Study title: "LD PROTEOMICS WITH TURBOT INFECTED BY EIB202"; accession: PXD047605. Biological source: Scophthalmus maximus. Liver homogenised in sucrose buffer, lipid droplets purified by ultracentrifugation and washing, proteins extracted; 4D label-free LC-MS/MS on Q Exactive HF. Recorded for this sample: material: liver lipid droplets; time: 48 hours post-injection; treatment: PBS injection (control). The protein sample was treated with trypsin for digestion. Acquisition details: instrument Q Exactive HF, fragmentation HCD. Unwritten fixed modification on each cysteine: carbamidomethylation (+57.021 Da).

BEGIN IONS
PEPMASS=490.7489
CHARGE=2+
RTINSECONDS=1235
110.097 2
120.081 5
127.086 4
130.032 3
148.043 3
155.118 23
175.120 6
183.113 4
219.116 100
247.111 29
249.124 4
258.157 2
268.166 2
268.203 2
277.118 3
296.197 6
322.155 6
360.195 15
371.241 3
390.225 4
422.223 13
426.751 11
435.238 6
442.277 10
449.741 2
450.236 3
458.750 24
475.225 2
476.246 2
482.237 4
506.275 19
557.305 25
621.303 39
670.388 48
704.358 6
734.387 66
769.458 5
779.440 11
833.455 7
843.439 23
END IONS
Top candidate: M[Oxidation]VLDAIM[Oxidation]R
Assignment confidence: confident, 99%
Modified residues: oxidation on M1 and oxidation on M7
Calculated mass: 979.4831 Da
Error: +0.2 ppm
Share of listed intensity explained: 77%
Backbone bonds with an ion: 7 of 7
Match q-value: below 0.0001
Annotation: y1 = 175.120 | b2-CH4SO = 183.113 | a2 = 219.116 | b2 = 247.111 | y2-CH4SO = 258.157 | b3-CH4SO = 296.197 | y2 = 322.155 | b3 = 360.195 | y3-CH4SO = 371.241 | y3 = 435.238 | y4-CH4SO = 442.277 | precursor-CH4SO++ = 458.750 | b4 = 475.225 | precursor-NH3++ = 482.237 | y4 = 506.275 | y5-CH4SO = 557.305 | y5 = 621.303 | y6-CH4SO = 670.388 | y6 = 734.387 | y7-CH4SO = 769.458 | y7 = 833.455